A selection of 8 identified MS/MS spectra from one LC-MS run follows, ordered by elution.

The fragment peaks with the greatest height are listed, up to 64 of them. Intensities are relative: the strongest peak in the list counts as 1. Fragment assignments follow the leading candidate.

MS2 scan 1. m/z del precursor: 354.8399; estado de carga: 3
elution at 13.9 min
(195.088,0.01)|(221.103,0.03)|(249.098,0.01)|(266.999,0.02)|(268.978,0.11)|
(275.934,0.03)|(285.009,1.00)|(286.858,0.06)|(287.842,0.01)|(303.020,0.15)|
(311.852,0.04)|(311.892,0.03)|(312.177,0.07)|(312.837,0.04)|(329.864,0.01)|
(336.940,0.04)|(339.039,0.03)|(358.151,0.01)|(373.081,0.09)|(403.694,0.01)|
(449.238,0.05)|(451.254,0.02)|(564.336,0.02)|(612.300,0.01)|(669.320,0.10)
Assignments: 312.177 y2, 449.238 y3, 612.300 y4, 669.320 y5, 403.694 y6²⁺
Candidate: AGQHGYHHR
Reliability: 90%
Not ruled out: none close

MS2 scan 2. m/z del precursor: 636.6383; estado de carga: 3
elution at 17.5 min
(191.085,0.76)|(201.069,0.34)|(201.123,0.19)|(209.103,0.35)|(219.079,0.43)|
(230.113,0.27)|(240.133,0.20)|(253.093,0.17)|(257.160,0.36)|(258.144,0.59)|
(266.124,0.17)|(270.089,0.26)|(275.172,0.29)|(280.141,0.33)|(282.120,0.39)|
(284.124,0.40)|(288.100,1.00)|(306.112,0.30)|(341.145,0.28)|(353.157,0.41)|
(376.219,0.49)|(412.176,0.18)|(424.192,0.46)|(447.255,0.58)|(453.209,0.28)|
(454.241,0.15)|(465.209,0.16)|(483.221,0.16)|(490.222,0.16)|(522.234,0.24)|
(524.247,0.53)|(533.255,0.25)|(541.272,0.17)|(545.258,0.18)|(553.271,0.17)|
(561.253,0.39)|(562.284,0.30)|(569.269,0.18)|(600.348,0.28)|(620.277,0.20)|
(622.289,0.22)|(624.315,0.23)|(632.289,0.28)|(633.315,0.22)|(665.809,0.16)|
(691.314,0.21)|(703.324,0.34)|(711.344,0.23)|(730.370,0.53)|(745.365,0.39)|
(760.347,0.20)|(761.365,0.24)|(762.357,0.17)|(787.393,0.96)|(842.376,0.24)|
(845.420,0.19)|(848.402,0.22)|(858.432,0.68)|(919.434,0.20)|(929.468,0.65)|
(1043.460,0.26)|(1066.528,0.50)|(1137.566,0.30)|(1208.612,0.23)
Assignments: 275.172 y2, 376.219 y3, 447.255 y4, 562.284 y5, 633.315 y6, 730.370 y7, 787.393 y8, 858.432 y9, 929.468 y10, 1066.528 y11, 1137.566 y12, 1208.612 y13, 745.365 y16²⁺, 845.420 y18²⁺, 219.079 b2, 306.112 b3, 842.376 b9, 490.222 b10²⁺, 561.253 b12²⁺, 257.160 y2-H2O, 258.144 y2-NH3, 545.258 y5-NH3, 201.069 b2-H2O, 288.100 b3-H2O, 191.085 a2, 201.123 internal SI, 209.103 internal HA, 230.113 internal TQ, 266.124 internal GHA, 280.141 internal HAA, 282.120 internal SGH, 284.124 internal PAD, 341.145 internal GPAD, 353.157 internal SGHA
Candidate: MSSISGHAAHAAGPADATQK
Reliability: 99%
Not ruled out: none close

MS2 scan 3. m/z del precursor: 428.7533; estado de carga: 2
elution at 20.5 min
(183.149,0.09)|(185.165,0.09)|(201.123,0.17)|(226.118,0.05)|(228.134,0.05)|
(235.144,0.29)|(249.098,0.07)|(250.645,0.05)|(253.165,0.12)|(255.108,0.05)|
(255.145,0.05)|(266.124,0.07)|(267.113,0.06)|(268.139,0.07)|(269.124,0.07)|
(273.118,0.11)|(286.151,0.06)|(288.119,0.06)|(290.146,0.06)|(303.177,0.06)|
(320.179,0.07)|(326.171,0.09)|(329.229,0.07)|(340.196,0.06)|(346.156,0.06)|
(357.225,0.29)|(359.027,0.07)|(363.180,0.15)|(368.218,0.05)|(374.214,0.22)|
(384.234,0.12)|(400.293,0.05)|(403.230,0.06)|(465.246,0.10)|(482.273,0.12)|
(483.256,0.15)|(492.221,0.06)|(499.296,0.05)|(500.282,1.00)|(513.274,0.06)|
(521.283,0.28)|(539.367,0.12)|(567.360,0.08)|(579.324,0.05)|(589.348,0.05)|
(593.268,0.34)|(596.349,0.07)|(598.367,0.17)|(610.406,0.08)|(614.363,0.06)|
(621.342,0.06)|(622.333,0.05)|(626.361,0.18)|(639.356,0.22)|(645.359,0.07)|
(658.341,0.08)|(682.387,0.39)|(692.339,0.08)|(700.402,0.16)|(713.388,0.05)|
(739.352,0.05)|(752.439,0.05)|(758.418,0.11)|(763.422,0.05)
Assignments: 290.146 y2, 403.230 y3, 500.282 y4, 250.645 y4²⁺, 201.123 b2, 357.225 b3, 567.360 b5, 682.387 b6, 273.118 y2-NH3, 482.273 y4-H2O, 483.256 y4-NH3, 639.356 y5-NH3, 320.179 y5-NH3²⁺, 752.439 y6-NH3, 340.196 b3-NH3, 329.229 a3, 539.367 a5, 326.171 internal PLD
Candidate: SLRPLDR
Reliability: 99%
Not ruled out: none close
Looks chimeric with: VQRLEHFAQR/3 at m/z 428.57, with 228.134 b2, 303.177 y2, 374.214 y3, 384.234 b3, 521.283 y4, 626.361 b5, 658.341 y5, 763.422 b6

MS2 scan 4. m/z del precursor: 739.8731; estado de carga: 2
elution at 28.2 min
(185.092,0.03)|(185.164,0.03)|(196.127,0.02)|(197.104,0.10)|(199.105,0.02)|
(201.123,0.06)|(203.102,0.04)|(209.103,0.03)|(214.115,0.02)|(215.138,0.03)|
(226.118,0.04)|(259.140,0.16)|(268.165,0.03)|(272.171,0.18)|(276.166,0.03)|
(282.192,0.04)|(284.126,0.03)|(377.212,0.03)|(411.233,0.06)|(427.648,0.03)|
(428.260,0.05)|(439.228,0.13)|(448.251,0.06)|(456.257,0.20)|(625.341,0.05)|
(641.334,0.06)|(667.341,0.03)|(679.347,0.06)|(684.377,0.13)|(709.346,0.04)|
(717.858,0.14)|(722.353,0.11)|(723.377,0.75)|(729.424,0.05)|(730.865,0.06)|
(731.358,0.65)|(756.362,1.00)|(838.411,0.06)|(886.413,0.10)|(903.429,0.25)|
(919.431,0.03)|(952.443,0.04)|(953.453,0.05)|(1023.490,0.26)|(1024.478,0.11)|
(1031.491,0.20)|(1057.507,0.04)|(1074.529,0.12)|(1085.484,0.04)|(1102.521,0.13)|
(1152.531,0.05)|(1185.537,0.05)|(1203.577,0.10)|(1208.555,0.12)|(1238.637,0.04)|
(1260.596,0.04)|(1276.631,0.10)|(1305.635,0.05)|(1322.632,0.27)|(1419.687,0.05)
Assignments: 276.166 y2, 377.212 y3, 448.251 y4, 723.377 y6, 838.411 y7, 952.443 y8, 1023.490 y9, 1152.531 y10, 1322.632 y12, 456.257 b4, 641.334 b6, 756.362 b7, 903.429 b8, 1031.491 b9, 1102.521 b10, 1203.577 b11, 259.140 y2-NH3, 197.104 b2-NH3, 439.228 b4-NH3, 886.413 b8-NH3, 1085.484 b10-NH3, 428.260 a4, 1074.529 a10, 730.865 prec-H2O²⁺, 731.358 prec-NH3²⁺, 185.092 internal TT-H2O, 203.102 internal TT
Candidate: RGLEANDFQATTR
Reliability: 99%
Not ruled out: none close

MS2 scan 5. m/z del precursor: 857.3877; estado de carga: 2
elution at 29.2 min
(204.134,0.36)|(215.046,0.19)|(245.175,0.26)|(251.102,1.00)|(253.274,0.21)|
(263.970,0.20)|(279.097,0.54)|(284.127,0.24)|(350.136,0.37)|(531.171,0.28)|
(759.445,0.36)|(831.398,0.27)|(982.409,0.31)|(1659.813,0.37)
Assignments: 204.134 y2, 279.097 b2, 350.136 b3, 982.409 b9, 251.102 a2
Candidate: DYAVSHGHDVWAGDGK
Reliability: 90%
Not ruled out: none close

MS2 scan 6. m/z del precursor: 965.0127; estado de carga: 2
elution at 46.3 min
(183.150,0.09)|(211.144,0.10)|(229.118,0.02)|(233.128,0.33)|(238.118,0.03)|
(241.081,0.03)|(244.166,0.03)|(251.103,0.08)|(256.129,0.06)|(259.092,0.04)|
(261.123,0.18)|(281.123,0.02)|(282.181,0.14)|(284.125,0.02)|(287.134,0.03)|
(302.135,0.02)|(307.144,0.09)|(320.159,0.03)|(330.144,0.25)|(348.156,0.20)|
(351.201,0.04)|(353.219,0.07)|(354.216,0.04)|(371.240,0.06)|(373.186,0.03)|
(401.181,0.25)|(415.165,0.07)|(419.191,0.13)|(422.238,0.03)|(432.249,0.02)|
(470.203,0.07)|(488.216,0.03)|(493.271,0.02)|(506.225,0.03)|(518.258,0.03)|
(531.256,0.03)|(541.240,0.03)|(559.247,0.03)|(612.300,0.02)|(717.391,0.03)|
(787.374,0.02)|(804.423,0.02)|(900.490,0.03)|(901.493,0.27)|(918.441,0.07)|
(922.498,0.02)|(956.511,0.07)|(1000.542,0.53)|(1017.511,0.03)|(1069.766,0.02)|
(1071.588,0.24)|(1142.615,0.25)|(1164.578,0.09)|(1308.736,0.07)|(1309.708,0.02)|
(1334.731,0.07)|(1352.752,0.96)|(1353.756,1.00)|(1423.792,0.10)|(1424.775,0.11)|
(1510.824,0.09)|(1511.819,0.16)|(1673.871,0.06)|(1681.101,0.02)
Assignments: 371.240 y3, 717.391 y7, 804.423 y8, 1000.542 y10, 1071.588 y11, 1142.615 y12, 1352.752 y14, 1423.792 y15, 1510.824 y16, 256.129 b3, 419.191 b4, 506.225 b5, 354.216 y3-NH3, 1334.731 y14-H2O, 238.118 b3-H2O, 401.181 b4-H2O, 488.216 b5-H2O, 559.247 b6-H2O, 183.150 internal PL-CO, 211.144 internal PL, 233.128 internal PY-CO, 251.103 internal YS, 261.123 internal PY, 282.181 internal APL, 330.144 internal PYS-H2O, 348.156 internal PYS, 353.219 internal APLA, 1353.756 y14 isotope, 1511.819 y16 isotope
Candidate: SAPYSAPLAAPVSSGTTPVR
Reliability: 99%
Not ruled out: none close

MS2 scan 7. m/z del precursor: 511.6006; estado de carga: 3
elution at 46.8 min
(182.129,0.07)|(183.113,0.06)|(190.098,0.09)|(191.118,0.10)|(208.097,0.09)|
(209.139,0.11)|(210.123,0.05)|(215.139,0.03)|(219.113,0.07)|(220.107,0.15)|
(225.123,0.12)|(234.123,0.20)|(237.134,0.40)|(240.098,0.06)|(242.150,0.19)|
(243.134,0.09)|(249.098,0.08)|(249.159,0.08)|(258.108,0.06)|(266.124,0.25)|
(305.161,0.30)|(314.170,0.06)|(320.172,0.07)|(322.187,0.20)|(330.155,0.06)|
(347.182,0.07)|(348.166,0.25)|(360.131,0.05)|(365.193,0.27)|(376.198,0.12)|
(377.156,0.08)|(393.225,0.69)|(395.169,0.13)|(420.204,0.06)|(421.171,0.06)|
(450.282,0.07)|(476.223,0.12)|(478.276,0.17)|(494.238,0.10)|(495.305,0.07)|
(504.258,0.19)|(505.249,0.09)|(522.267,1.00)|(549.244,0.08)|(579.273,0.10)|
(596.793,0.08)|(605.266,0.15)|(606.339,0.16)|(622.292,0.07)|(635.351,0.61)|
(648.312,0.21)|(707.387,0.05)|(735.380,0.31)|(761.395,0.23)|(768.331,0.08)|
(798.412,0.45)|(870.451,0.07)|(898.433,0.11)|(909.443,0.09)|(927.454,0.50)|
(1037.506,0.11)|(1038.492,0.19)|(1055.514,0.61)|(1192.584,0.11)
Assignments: 322.187 y2, 393.225 y3, 522.267 y4, 635.351 y5, 798.412 y6, 927.454 y7, 1055.514 y8, 1192.584 y9, 596.793 y9²⁺, 242.150 b2, 478.276 b4, 606.339 b5, 735.380 b6, 898.433 b7, 305.161 y2-NH3, 376.198 y3-NH3, 504.258 y4-H2O, 909.443 y7-H2O, 1037.506 y8-H2O, 1038.492 y8-NH3, 225.123 b2-NH3, 450.282 a4, 707.387 a6, 870.451 a7, 191.118 internal AF-CO, 209.139 internal VH-CO, 215.139 internal LE-CO, 219.113 internal AF, 237.134 internal VH, 240.098 internal QE-H2O, 243.134 internal LE, 258.108 internal QE, 266.124 internal HQ, 314.170 internal LEA, 365.193 internal QVH, 377.156 internal HQE-H2O, 395.169 internal HQE, 421.171 internal QEY, 494.238 internal VHQE
Candidate: LQVHQEYLEAFR
Reliability: 99%
Not ruled out: none close
Looks chimeric with: NFLVEMNR/2 at m/z 511.76, with 420.204 y3, 549.244 y4, 648.312 y5, 761.395 y6

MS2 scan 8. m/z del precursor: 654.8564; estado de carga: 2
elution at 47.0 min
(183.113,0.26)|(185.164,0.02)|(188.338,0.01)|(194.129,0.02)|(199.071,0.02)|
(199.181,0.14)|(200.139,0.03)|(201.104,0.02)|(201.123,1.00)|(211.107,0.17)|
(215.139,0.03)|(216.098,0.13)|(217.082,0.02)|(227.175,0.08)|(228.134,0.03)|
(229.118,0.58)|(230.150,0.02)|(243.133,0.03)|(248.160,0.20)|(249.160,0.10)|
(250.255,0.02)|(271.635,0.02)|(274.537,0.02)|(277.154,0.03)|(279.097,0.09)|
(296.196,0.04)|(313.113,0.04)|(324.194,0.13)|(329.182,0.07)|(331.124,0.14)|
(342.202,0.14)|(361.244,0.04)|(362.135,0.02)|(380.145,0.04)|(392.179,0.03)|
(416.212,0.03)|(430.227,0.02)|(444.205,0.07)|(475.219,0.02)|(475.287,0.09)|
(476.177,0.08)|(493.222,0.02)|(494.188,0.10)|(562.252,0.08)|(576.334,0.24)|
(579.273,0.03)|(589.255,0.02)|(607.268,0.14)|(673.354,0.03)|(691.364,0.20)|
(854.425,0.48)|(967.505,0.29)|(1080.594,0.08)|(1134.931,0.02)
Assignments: 248.160 y2, 361.244 y3, 475.287 y4, 576.334 y5, 691.364 y6, 854.425 y7, 967.505 y8, 1080.594 y9, 229.118 b2, 342.202 b3, 230.150 y2-H2O, 673.354 y6-H2O, 211.107 b2-H2O, 324.194 b3-H2O, 201.123 a2, 199.071 internal DT-H2O, 199.181 internal IL-CO, 200.139 internal NI-CO, 215.139 internal IT, 216.098 internal TN, 217.082 internal DT, 227.175 internal IL, 228.134 internal NI, 249.160 internal LY-CO, 277.154 internal LY, 279.097 internal YD, 313.113 internal DTN-H2O, 329.182 internal TNI, 331.124 internal DTN, 362.135 internal YDT-H2O, 380.145 internal YDT, 392.179 internal LYD, 430.227 internal TNIT, 494.188 internal YDTN
Candidate: EVILYDTNITK
Reliability: 99%
Not ruled out: none close

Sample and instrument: The sample was prepared from Leishmania mexicana MHOM/GT/2001/U1103. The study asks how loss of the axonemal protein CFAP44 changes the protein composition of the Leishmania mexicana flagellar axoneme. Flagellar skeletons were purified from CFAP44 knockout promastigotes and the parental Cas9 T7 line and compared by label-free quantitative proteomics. Promastigotes extracted with 1% octylglucoside, then 1M NaCl; flagellar skeletons purified by sucrose gradient centrifugation; FASP tryptic digestion; LC-MS/MS on Q Exactive; label-free quantitation (SINQ). Sample conditions: strain: MHOM/GT/2001/U1103 Cas9 T7; material: flagellar skeletons (axonemes) of promastigotes; genotype: parental (Cas9 T7); extract: detergent- and salt-insoluble flagellar skeleton fraction. Proteolysis was carried out with trypsin. Spectra were recorded on Q Exactive using HCD fragmentation.